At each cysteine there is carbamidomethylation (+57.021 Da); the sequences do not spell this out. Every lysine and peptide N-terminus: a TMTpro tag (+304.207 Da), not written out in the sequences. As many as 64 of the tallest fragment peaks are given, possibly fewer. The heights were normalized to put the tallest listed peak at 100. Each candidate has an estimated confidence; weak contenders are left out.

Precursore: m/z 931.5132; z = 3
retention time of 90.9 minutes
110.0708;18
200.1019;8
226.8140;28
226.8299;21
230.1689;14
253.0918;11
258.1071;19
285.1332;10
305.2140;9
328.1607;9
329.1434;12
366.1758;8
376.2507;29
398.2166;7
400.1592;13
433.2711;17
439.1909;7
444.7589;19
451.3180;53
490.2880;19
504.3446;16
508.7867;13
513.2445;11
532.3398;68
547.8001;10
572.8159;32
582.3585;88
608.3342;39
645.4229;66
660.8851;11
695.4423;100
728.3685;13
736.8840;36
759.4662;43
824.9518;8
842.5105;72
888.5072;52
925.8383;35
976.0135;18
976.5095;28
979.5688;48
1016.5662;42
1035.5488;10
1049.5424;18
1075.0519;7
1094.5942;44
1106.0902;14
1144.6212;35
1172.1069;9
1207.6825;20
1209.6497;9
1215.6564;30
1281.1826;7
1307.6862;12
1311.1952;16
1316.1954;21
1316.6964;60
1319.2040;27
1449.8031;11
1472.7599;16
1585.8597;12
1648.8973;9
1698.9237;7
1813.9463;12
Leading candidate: AGVLNEQQAQELIDHFIMK - firm
Mods: only the fixed ones
Formula: C112[13C]14H204N28[15N]4O36S
Calculated monoisotopic mass: 2791.5188 Da
Matched intensity: 74%
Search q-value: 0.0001
Measured neutral mass: 2791.518 Da
Order taken from the database: none
Annotated peaks:
| m/z | ion |
|---|---|
| 110.07 | Imm-H |
| 200.10 | internal-QA |
| 253.09 | internal-DH |
| 258.11 | internal-EQ |
| 285.13 | internal-HF |
| 305.21 | whole tag |
| 328.16 | internal-QQA |
| 329.14 | internal-AQE |
| 366.18 | internal-IDH |
| 376.25 | b1 |
| 398.22 | internal-HFI |
| 400.16 | internal-DHF |
| 433.27 | b2 |
| 451.32 | y1 |
| 490.29 | y5++ |
| 504.34 | a3 |
| 513.24 | internal-IDHF |
| 532.34 | b3 |
| 547.80 | y6++ |
| 582.36 | y2 |
| 645.42 | b4 |
| 660.89 | y8++ |
| 695.44 | y3 |
| 759.47 | b5 |
| 824.95 | y11++ |
| 842.51 | y4 |
| 888.51 | b6 |
| 925.84 | precursor-NH3+++ |
| 976.01 | b15++ |
| 976.51 | b15++ M+1 |
| 979.57 | y5 |
| 1016.57 | b7 |
| 1049.54 | b16++ |
| 1094.59 | y6 |
| 1106.09 | b17++ |
| 1144.62 | b8 |
| 1172.11 | y17-NH3++ |
| 1207.68 | y7 |
| 1215.66 | b9 |
| 1449.80 | y9 |
| 1472.76 | b11 |
| 1648.90 | y11 |
| 1698.92 | b13 |
| 1813.95 | b14 |

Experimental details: Protease used: trypsin. Recorded on Orbitrap Fusion Lumos.